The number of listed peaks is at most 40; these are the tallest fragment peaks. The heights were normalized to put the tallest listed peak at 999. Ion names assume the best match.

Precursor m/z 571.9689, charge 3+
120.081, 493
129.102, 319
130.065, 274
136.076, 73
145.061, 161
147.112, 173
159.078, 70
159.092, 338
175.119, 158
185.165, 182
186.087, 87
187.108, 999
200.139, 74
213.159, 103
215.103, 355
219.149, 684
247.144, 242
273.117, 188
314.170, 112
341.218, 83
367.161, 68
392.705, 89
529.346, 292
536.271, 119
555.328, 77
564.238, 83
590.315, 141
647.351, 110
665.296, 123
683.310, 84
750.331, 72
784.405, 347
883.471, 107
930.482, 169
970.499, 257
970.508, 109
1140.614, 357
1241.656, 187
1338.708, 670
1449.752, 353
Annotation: 175.12 (y1 +R) | 647.35 (y6) | 784.41 (y7 +H) | 392.71 (y7++) | 883.47 (y8 +V) | 970.51 (y9 +S) | 1140.61 (y11 +GL) | 1241.66 (y12 +T) | 1338.71 (y13 +P) | 247.14 (b2 +FV) | 930.48 (b9) | 1449.75 (y14-H2O) | 219.15 (a2) | 159.08 (TG internal) | 187.11 (SV internal) | 120.08 (F immonium)
Possible identities:
1. FVEPTGLSVHNVSTAR: almost certain, 99%
Molecular formula: C75H120N22O24 | Mass error: +0.2 ppm | Intensity explained: 57% | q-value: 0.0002 | Precursor neutral mass: 1712.885 Da | Order not fixed by the main ion series: F1-V2, G6-L7, N11-A15

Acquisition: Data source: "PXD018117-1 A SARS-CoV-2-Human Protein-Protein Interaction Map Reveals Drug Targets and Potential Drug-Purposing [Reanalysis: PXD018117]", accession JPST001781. Digestion protease: trypsin. Measurements were performed with Q Exactive Plus as the instrument.